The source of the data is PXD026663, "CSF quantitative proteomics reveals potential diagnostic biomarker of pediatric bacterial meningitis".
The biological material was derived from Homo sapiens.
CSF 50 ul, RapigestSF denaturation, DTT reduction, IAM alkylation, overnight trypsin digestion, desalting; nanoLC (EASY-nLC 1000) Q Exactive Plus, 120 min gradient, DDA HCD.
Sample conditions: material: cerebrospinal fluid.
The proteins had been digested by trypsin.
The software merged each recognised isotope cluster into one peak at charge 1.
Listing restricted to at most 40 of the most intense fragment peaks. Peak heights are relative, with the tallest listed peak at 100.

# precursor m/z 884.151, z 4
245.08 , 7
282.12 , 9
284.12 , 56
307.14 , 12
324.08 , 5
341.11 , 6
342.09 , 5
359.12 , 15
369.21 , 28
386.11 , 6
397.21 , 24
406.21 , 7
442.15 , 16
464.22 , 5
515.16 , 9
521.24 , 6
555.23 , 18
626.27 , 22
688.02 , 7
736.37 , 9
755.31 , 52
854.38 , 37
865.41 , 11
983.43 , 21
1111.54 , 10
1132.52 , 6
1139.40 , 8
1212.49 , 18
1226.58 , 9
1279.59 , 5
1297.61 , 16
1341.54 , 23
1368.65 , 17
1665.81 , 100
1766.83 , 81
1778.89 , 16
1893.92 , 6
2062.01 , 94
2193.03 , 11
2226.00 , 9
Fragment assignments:
245.08 → internal DE
282.12 → b2
284.12 → internal PAD
307.14 → y2
341.11 → internal END-H2O
359.12 → internal END
369.21 → internal PSLA
397.21 → internal PADL
406.21 → y3
442.15 → b3
521.24 → y4
555.23 → b4
626.27 → b5
688.02 → y19^3
736.37 → y6
755.31 → b6
854.38 → b7
865.41 → y7
983.43 → b8
1111.54 → y9
1212.49 → b10
1226.58 → y10
1279.59 → y11-H2O
1297.61 → y11
1341.54 → b11
1368.65 → y12
1665.81 → y15
1778.89 → y16
1893.92 → y17
2062.01 → y19
2193.03 → y20
Ranking:
1. [Carbamidomethyl]-SHC[Carbamidomethyl]IAEVENDEMPADLPSLAADFVESKDVC[Carbamidomethyl]K, probability 65%
2. SH[Carbamidomethyl]C[Carbamidomethyl]IAEVENDEMPADLPSLAADFVESKDVC[Carbamidomethyl]K, probability 10%
3. anything else, probability 25%
Precursor neutral mass: 3532.575 Da